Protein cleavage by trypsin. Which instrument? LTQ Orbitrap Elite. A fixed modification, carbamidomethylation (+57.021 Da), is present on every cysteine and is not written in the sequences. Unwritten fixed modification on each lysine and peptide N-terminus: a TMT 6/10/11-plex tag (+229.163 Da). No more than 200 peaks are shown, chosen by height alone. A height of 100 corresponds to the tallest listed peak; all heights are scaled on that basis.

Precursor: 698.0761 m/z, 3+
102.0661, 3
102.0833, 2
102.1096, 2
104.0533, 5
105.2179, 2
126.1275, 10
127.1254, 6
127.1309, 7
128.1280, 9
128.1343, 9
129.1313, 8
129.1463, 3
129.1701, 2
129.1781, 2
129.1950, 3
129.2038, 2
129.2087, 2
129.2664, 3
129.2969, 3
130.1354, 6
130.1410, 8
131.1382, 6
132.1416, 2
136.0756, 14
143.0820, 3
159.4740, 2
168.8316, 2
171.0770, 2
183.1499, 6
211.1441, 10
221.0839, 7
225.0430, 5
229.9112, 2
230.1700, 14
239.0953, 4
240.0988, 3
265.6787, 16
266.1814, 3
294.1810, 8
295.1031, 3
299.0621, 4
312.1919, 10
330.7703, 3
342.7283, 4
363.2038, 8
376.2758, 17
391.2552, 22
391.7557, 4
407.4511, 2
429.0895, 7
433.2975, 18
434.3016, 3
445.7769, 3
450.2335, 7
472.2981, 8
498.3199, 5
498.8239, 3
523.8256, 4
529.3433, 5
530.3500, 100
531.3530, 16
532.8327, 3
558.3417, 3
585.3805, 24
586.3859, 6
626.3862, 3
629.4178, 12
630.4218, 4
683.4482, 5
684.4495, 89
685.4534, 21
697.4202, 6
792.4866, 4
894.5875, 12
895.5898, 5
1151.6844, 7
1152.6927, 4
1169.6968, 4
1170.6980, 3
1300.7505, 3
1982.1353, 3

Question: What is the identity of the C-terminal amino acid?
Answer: Lysine, written K.

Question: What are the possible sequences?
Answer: ELLVPLTSSMYVPGK
Est. probability: 99%

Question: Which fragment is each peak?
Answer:
  376.2758 y1
  433.2975 y2
  530.3500 y3
  265.6787 y3++
  629.4178 y4
  792.4866 y5
  472.2981 b2
  585.3805 b3
  684.4495 b4
  894.5875 b6
  1169.6968 b9
  1300.7505 b10
  1151.6844 b9-H2O
  183.1499 int. PL-CO
  211.1441 int. PL
  294.1810 int. PLT-H2O
  312.1919 int. PLT
  104.0533 immonium M
  136.0756 immonium Y
  230.1700 whole tag
  126.1275 reporter ion
  127.1254 reporter ion
  127.1309 reporter ion
  128.1280 reporter ion
  128.1343 reporter ion
  129.1313 reporter ion
  130.1354 reporter ion
  130.1410 reporter ion
  131.1382 reporter ion
  132.1416 reporter ion M+1
  266.1814 y3++ M+1
  434.3016 y2 M+1
  531.3530 y3 M+1
  586.3859 b3 M+1
  630.4218 y4 M+1
  685.4534 b4 M+1
  895.5898 b6 M+1
  1152.6927 b9-H2O M+1
  1170.6980 b9 M+1

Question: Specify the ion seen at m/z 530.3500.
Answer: For m/z 530.3500, the assignment is y3: the last 3 residues (PGK), charge 1+.

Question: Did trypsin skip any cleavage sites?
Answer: It has none.

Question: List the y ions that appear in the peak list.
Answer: y1, y2, y3, y4 and y5.

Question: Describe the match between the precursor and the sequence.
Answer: theoretical_mz=698.0758; error=+0.4 ppm.